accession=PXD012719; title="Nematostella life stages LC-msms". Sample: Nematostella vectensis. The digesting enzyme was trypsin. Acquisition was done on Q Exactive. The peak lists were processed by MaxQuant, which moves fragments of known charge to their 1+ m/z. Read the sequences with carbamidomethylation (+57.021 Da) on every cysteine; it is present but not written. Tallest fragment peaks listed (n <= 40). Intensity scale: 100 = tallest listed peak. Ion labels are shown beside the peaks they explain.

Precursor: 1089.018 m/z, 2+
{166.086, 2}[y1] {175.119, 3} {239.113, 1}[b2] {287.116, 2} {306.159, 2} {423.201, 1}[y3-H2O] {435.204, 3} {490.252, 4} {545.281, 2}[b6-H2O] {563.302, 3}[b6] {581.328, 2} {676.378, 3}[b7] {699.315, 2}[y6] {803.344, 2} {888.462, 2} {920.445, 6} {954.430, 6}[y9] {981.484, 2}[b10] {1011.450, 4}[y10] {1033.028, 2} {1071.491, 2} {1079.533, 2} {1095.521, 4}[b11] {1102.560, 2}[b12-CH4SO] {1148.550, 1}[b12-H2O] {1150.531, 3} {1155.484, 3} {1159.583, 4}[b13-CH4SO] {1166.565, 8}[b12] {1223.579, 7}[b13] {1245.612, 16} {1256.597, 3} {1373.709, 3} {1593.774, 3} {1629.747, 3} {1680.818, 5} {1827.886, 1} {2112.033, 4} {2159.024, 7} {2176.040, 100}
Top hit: HTGPGILSM[Oxidation]ANAGPGTNGSQFF (0.90)
Modified residues: oxidation on M9; Theoretical neutral mass: 2176.0008 Da; Matched intensity: 22%; Bonds covered: 9 of 21; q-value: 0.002; Taxon: Nematostella vectensis; Peptide ends: one end was not made by the enzyme; Residues the ladder does not order: H1-T2, G3-I6, S8-A10, P14-T16, N17-F21